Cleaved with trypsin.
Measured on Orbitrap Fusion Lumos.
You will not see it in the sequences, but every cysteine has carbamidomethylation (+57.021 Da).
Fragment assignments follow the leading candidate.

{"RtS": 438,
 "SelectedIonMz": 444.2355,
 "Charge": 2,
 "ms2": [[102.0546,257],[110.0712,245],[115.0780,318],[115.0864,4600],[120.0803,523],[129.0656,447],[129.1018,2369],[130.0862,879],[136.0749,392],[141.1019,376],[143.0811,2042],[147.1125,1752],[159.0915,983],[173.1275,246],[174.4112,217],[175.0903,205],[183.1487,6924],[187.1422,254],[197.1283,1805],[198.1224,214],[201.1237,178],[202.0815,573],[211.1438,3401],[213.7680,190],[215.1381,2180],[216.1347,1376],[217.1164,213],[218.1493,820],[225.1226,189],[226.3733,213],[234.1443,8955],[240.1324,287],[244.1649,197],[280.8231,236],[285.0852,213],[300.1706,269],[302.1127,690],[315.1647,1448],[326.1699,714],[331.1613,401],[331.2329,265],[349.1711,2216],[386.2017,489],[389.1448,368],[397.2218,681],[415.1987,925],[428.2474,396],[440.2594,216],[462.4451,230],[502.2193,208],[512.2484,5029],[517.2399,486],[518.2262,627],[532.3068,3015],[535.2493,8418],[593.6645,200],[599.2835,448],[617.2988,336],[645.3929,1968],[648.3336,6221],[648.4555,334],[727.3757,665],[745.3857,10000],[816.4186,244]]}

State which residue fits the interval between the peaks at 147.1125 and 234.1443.
The observed gap, 87.0318, agrees with the residue mass of serine (S), 87.0320.

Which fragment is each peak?
115.0864 = a2 | 129.1018 = y1-H2O | 130.0862 = y1-NH3 | 143.0811 = b2 | 147.1125 = y1 | 159.0915 = W immonium | 183.1487 = internal PL-CO | 211.1438 = internal PL | 216.1347 = y2-H2O | 217.1164 = y2-NH3 | 234.1443 = y2 | 240.1324 = b3 | 300.1706 = internal LW | 302.1127 = internal WD | 331.1613 = y3-H2O | 349.1711 = y3 | 389.1448 = internal WDS | 397.2218 = internal PLW | 415.1987 = internal LWD | 512.2484 = internal PLWD | 517.2399 = y4-H2O | 518.2262 = y4-NH3 | 535.2493 = y4 | 599.2835 = internal PLWDS | 648.3336 = y5 | 727.3757 = y6-H2O | 745.3857 = y6 | 816.4186 = y7

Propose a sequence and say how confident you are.
AAPLWDSK (99%)